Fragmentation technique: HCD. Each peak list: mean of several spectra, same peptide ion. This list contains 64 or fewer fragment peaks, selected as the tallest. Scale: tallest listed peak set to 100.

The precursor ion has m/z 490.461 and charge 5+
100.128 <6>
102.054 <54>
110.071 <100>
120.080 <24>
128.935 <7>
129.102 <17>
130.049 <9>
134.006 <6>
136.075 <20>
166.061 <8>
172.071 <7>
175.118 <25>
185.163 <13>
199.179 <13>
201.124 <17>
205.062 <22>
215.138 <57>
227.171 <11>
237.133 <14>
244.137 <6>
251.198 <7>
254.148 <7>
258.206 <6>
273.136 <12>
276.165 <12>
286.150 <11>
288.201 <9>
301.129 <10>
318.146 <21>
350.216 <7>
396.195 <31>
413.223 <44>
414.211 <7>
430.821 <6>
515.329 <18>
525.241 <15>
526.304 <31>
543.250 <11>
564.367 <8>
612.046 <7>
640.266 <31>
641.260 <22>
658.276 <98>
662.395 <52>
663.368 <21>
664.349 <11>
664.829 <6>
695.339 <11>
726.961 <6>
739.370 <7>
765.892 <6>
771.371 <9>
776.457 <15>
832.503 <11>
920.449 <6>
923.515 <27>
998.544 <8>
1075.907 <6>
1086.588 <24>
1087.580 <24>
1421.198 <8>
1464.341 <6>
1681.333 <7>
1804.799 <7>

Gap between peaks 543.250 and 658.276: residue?
Measured gap 115.026 versus residue mass 115.027: a match to aspartate (D).

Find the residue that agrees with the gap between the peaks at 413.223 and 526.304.
Gap 113.081: leucine or isoleucine (L/I), residue mass 113.084.

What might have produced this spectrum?
ERQEDIELLVHYFLHLHTR (99%)

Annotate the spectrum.
a1+ 102.054 | immonium H 110.071 | immonium F 120.080 | immonium Y 136.075 | y1+ 175.118 | internal-LL-CO 199.179 | internal-LL 227.171 | internal-VH 237.133 | internal-HY-CO 273.136 | y2+ 276.165 | b2+ 286.150 | internal-HY 301.129 | internal-LVH 350.216 | b3-H2O+ 396.195 | y3+ 413.223 | b3+ 414.211 | b4-H2O+ 525.241 | y4+ 526.304 | b4+ 543.250 | b5-H2O+ 640.266 | b5-NH3+ 641.260 | b5+ 658.276 | y5+ 663.368 | b6+ 771.371 | y6+ 776.457 | y7+ 923.515 | y8+ 1086.588 | y8+ isotope 1087.580